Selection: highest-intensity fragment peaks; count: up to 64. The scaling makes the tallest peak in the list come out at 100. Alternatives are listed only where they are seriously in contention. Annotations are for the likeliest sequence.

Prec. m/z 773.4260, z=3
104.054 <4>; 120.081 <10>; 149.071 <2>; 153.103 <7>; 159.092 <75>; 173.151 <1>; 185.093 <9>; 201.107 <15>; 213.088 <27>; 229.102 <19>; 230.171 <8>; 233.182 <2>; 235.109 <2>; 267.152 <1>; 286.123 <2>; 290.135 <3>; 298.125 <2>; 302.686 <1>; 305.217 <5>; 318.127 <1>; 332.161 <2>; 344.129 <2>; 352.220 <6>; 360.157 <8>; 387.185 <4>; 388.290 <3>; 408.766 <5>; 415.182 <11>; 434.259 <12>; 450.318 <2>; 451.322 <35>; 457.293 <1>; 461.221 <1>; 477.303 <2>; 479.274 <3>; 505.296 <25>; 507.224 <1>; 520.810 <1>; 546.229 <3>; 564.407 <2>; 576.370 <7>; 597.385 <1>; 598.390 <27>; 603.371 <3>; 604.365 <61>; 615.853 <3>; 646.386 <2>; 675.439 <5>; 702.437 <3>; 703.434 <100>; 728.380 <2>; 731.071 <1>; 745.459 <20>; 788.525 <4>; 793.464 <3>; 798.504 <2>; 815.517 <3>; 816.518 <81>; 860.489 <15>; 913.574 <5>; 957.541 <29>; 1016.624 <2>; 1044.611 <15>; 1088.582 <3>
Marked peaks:
104.054 immonium M
120.081 immonium F
159.092 immonium W
185.093 int PD-CO
201.107 int PM-CO
213.088 int PD
229.102 int PM
290.135 int MW-CO
305.217 tag ion
318.127 int MW
344.129 int MPD
360.157 int PDF
415.182 int PMW
434.259 b1
451.322 y1
477.303 a2
479.274 y5^2
505.296 b2
507.224 int PDFF
576.370 a3
598.390 y2
604.365 b3
675.439 a4
703.434 b4
745.459 y3
788.525 a5
798.504 b5-H2O
816.518 b5
860.489 y4
913.574 b6
957.541 y5
1016.624 a7
1044.611 b7
1088.582 y6
First choice: [+304.2071]-EAVVLPMWMPDFFK[+304.2071]
Est. probability: 99%
Molecular formula: C99[13C]14H170N18[15N]4O25S2
Monoisotopic mass: 2317.2500 Da
Cleavages seen: 13 of 13
Source protein: Katanin p60 ATPase-containing subunit A-like 1 (Katnal1, Q8K0T4)
Species: Mus musculus
Measured neutral mass: 2317.256 Da

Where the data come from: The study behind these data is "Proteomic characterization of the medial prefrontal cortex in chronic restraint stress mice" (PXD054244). The sample was sourced from Mus musculus. Conditions of this sample: material: medial prefrontal cortex. enzyme=trypsin. Recorded on Orbitrap Fusion Lumos.